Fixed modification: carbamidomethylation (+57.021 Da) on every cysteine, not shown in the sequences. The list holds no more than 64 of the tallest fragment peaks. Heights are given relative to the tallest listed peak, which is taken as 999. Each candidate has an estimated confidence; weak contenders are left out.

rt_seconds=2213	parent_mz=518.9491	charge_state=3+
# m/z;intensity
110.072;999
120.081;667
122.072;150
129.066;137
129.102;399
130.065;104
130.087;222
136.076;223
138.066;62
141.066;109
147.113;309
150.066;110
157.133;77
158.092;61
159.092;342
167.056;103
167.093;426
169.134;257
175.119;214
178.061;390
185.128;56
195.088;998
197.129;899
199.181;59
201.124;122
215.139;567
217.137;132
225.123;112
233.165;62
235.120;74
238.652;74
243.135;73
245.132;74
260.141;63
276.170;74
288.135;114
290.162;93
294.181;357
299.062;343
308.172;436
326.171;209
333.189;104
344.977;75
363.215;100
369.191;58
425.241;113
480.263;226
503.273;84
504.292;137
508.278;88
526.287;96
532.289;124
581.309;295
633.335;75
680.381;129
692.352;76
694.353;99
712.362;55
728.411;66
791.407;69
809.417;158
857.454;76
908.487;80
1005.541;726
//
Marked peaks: y1 +K at 147.113, y2 +F at 294.181, y3 +W at 480.263, y4 +T at 581.309, y5 +V at 680.381, y6 +E at 809.417, y7 +V at 908.487, y8 +P at 1005.541, y8(2+) at 503.273, b2 +EL at 243.135, y1-H2O at 129.102, y1-NH3 at 130.087, y2-H2O at 276.170, y6-H2O at 791.407, b2-H2O at 225.123, b5-H2O at 532.289, b7-H2O at 728.411, b8-H2O at 857.454, a2 at 215.139, internal GH-CO at 167.093, internal PV-CO at 169.134, internal GH at 195.088, internal PV at 197.129, internal VT at 201.124, internal HP at 235.120, internal TW-CO at 260.141, internal TW at 288.135, internal LGH at 308.172, internal PVE at 326.171, internal PVEV at 425.241, internal PVEVT at 526.287, internal PVEVTW at 712.362, imm H at 110.072, imm F at 120.081, imm W at 159.092
Best candidate: ELLGHPVEVTWFK, probability 99%
PTMs: none | Formula: C75H111N17O19 | Calculated mass: 1553.8242 Da | Cleavages seen: 9 of 12 | Source protein: Dentin sialophosphoprotein (EmuJ_000750800, A0A068YCE1) | Residues: 86-98 | Precursor neutral mass: 1553.825 Da | Residues whose order the peaks leave open: E1-L2, L3-H5

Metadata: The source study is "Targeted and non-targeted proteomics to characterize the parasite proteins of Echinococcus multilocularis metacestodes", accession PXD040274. Species of origin: Echinococcus multilocularis. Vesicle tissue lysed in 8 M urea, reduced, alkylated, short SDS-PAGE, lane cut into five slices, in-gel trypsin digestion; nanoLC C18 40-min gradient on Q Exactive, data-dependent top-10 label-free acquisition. Sample details: material: metacestode vesicle tissue; method: nanoLC C18, Q Exactive, data-dependent label-free. Digestion of the proteins employed trypsin. Fragmentation method: HCD.